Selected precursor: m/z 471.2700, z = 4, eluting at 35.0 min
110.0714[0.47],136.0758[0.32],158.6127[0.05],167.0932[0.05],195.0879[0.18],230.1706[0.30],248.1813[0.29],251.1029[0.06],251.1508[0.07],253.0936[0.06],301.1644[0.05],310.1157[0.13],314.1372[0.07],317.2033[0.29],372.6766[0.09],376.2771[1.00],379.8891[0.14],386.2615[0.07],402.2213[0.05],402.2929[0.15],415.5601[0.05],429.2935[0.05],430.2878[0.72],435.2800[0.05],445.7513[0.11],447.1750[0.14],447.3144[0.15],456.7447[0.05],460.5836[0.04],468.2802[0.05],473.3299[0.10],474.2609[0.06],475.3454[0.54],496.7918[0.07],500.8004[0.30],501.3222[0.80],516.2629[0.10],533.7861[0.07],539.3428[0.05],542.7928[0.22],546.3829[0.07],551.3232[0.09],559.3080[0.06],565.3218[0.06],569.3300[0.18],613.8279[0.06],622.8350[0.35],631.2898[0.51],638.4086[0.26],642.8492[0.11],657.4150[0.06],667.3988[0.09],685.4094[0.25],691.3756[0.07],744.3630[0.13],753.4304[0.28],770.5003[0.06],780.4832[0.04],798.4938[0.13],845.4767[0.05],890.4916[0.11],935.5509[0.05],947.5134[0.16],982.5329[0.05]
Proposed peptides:
- [+229.1629]-SLAPSIHGHDYVK[+229.1629] | firm, 99%
Modifications: a TMT 6/10/11-plex tag on the N-terminus and a TMT 6/10/11-plex tag on K13
Molecular formula: C80[13C]8H138N20[15N]2O23
Cleavages seen: 12 of 12
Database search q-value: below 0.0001
Source protein: DNA replication licensing factor MCM3 (MCM3, P25205)
Residues: 302-314
Protein's organism: Homo sapiens
Stretches of unproven order: none
Identified fragments: 110.0714: imm(H) | 136.0758: imm(Y) | 167.0932: int(HG-CO) | 195.0879: int(HG) | 230.1706: tag ion | 251.1508: int(IH) | 253.0936: int(HD) | 310.1157: int(GHD) | 317.2033: b(1)+ | 376.2771: y(1)+ | 402.2929: a(2)+ | 415.5601: b(10)+++ | 430.2878: b(2)+ | 445.7513: y(5)++ | 447.1750: int(HGHD) | 468.2802: b(7)++ | 473.3299: a(3)+ | 474.2609: y(6)++ | 475.3454: y(2)+ | 496.7918: b(8)++ | 501.3222: b(3)+ | 533.7861: y(7)-H2O++ | 542.7928: y(7)++ | 565.3218: b(9)++ | 613.8279: b(10)-H2O++ | 622.8350: b(10)++ | 638.4086: y(3)+ | 642.8492: y(9)++ | 657.4150: a(5)+ | 667.3988: b(5)-H2O+ | 685.4094: b(5)+ | 691.3756: y(10)++ | 753.4304: y(4)+ | 770.5003: a(6)+ | 780.4832: b(6)-H2O+ | 798.4938: b(6)+ | 890.4916: y(5)+ | 935.5509: b(7)+ | 947.5134: y(6)+

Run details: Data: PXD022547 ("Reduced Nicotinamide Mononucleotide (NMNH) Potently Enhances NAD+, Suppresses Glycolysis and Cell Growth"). Origin (species): Homo sapiens. The sample was digested using trypsin. Fragmentation was carried out by HCD, with Orbitrap Fusion Lumos as the instrument.